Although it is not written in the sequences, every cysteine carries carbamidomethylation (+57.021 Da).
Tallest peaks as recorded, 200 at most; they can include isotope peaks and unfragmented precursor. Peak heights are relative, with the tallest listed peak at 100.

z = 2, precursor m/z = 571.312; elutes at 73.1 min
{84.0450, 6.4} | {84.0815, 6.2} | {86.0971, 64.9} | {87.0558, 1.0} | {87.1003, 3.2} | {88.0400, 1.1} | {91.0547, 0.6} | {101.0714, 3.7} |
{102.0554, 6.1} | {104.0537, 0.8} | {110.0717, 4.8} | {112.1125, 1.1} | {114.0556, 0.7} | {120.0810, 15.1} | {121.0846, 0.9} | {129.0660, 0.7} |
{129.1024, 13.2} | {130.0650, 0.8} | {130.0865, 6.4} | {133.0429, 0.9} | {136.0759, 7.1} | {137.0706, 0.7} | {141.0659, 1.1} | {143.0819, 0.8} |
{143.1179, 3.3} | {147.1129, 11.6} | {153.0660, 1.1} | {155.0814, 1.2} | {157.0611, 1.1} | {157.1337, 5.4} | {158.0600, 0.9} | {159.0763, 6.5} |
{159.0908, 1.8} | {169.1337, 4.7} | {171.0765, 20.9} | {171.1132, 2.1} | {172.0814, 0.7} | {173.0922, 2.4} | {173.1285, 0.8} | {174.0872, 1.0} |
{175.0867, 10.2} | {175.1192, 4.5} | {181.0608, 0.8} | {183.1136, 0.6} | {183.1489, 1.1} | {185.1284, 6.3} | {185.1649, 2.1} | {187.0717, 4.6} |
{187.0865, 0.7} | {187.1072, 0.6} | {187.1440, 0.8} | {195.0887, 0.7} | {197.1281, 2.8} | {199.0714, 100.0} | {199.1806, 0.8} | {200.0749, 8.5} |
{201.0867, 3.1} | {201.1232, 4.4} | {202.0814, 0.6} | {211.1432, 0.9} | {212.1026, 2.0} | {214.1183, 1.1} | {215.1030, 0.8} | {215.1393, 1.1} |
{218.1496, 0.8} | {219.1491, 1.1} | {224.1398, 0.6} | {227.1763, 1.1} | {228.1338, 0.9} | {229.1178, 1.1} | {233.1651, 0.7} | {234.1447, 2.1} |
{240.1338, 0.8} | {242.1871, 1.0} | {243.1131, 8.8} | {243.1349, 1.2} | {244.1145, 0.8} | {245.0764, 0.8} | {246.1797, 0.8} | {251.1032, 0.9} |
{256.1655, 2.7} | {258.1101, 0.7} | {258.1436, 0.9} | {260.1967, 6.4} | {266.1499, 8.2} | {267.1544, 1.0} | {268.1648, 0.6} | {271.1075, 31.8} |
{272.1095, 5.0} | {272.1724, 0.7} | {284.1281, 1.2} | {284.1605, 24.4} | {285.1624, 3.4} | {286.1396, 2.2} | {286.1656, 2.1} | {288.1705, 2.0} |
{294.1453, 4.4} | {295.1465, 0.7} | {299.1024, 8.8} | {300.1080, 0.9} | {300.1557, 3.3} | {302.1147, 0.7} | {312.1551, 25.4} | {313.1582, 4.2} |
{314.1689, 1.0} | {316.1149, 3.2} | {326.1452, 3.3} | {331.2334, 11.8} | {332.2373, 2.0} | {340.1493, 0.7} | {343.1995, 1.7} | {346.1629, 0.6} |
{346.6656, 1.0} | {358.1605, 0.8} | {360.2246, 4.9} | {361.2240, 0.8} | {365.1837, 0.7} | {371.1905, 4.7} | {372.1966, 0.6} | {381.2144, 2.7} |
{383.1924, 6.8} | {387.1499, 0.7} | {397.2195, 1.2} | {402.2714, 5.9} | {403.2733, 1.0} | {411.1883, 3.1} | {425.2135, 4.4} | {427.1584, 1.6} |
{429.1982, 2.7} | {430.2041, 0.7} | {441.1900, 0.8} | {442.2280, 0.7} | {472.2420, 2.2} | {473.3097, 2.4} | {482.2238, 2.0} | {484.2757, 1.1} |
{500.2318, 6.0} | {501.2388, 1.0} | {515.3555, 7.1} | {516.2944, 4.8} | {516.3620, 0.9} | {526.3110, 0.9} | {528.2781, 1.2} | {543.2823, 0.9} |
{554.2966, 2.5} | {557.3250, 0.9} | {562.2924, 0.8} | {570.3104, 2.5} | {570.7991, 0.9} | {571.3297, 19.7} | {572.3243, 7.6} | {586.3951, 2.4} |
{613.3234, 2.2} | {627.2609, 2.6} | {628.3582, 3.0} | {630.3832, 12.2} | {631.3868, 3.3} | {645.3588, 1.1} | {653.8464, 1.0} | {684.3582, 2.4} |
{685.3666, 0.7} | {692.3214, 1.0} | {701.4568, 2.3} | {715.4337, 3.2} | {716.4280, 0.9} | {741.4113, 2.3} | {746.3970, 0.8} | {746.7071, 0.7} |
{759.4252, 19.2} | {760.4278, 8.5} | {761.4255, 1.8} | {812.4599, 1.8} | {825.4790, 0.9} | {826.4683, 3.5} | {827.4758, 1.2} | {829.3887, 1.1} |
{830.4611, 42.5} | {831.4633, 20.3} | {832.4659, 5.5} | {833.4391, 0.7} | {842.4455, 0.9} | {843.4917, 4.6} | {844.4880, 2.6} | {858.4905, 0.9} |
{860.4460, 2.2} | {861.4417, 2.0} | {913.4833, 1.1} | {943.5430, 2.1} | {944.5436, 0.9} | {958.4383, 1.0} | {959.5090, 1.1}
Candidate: [Delta:H(2)C(2)]-DGLAEDLAALK (confidence 0.85)
Theoretical neutral mass: 1140.6027 Da | Bonds covered: 9 of 10 | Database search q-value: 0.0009 | Order not fixed by the main ion series: D1-G2
Annotated peaks: [(199.0714, "b2"), (86.0971, "L/I immonium"), (830.4611, "y8"), (312.1551, "b3"), (284.1605, "a3"), (171.0765, "a2"), (831.4633, "y8 isotope"), (759.4252, "y7"), (129.1024, "y1-H2O"), (630.3832, "y6"), (331.2334, "y3"), (147.1129, "y1"), (760.4278, "y7 isotope"), (200.0749, "b2 isotope"), (515.3555, "y5"), (383.1924, "b4"), (260.1967, "y2"), (130.0865, "y1-NH3"), (84.0450, "E-H2O immonium"), (185.1284, "int. LA"), (84.0815, "K-NH3 immonium"), (102.0554, "E immonium"), (402.2714, "y4"), (832.4659, "y8 2nd isotope"), (157.1337, "int. LA-CO"), (371.1905, "int. GLAE"), (294.1453, "b3-H2O"), (201.1232, "int. DL-CO"), (313.1582, "b3 isotope"), (285.1624, "a3 isotope"), (143.1179, "int. GL-CO"), (631.3868, "y6 isotope"), (300.1557, "int. DLA"), (316.1149, "int. AED"), (87.1003, "L/I immonium isotope"), (201.0867, "int. AE"), (256.1655, "int. LAA"), (429.1982, "int. LAED"), (627.2609, "b6"), (173.0922, "int. AE-CO"), (741.4113, "y7-H2O"), (171.1132, "int. GL"), (943.5430, "y9"), (332.2373, "y3 isotope"), (761.4255, "y7 2nd isotope"), (88.0400, "D immonium"), (229.1178, "int. DL"), (314.1689, "int. LAE"), (242.1871, "y2-H2O"), (403.2733, "y4 isotope"), (516.3620, "y5 isotope"), (944.5436, "y9 isotope"), (143.0819, "int. AA"), (245.0764, "int. ED"), (181.0608, "b2-H2O"), (358.1605, "int. EDL"), (430.2041, "int. LAED isotope"), (172.0814, "a2 isotope"), (340.1493, "int. EDL-H2O"), (114.0556, "a1"), (295.1465, "b3-H2O isotope"), (365.1837, "b4-H2O"), (372.1966, "int. GLAE isotope")]

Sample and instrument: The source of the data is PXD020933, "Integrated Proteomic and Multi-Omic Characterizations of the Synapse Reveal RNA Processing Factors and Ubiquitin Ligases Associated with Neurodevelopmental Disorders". The study covers Homo sapiens and Mus musculus. Experimental condition: strain: hiPSC-derived induced neurons; material: induced neurons; time: 3 weeks; extract: postsynaptic density fraction. Digestion protease: trypsin. The measurements used Q Exactive as the mass spectrometer and HCD for fragmentation.